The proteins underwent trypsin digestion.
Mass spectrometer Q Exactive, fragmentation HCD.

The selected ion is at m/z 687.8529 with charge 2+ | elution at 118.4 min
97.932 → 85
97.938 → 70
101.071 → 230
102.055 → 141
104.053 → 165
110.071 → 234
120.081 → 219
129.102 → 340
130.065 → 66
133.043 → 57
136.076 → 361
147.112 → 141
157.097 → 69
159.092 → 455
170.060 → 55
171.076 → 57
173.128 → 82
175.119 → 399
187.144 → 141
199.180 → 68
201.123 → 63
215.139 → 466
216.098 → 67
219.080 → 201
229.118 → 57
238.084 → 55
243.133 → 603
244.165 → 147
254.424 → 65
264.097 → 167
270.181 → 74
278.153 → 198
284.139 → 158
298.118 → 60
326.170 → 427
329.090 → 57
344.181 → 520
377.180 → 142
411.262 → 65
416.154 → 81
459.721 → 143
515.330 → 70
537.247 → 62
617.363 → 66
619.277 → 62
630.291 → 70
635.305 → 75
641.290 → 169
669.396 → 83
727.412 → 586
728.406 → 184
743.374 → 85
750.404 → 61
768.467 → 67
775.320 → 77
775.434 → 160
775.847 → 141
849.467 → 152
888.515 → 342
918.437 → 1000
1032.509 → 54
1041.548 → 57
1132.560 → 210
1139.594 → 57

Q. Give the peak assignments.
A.
y1	147.112
y2	278.153
y5	635.305
y7	918.437
y7++	459.721
y9	1132.560
b2	243.133
b3	344.181
y1-H2O	129.102
b3-H2O	326.170
a2	215.139
int(PWLED)	641.290
imm. E	102.055
imm. M	104.053
imm. W	159.092

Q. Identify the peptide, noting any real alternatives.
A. LETLPWLEDMK
Confidence in the match: 0.99
Not ruled out: -